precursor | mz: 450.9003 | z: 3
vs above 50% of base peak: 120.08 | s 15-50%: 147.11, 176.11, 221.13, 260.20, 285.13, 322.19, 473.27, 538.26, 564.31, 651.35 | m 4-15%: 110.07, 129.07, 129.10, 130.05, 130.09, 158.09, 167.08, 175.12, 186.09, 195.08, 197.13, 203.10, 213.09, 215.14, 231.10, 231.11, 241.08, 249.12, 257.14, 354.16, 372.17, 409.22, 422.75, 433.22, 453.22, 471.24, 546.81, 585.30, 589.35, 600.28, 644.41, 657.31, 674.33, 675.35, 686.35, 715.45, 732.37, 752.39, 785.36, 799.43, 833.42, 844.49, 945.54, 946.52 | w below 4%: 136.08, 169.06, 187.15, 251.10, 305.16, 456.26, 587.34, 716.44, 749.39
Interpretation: EEFTEALRDLK
Estimated probability: 99%
Next best: none
Molecular formula: C59H95N15O21
Calculated mass: 1349.6827 Da
Precursor error: -2.7 ppm
Explained intensity: 39%
Backbone bonds with an ion: 7 of 10
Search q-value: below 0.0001
Residues whose order the peaks leave open: L7-D9
Explained peaks:
ion	m/z
F immonium	120.08
y8(2+)	473.27
y2	260.20
y1	147.11
y1-H2O	129.10
y6	715.45
y7	844.49
y7(2+)	422.75
y9(2+)	546.81
y1-NH3	130.09
b2-H2O	241.08
a2	231.10
y8	945.54
y5	644.41
internal-ALRD	456.26
Another precursor seems to contribute: HFSVEGQLEFR/3 at m/z 450.23, with y1 175.12, b2 285.13, y2 322.19, b3 372.17, y4 564.31, b5 600.28, y6 749.39, b7 785.36

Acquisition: The study's record names Homo sapiens and Mus musculus. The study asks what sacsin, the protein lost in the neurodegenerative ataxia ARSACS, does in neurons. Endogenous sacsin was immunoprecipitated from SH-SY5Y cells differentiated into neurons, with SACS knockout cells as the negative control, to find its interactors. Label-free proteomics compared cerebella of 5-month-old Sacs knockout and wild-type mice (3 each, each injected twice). Digestion of the proteins employed trypsin. Peptide fragmentation: HCD.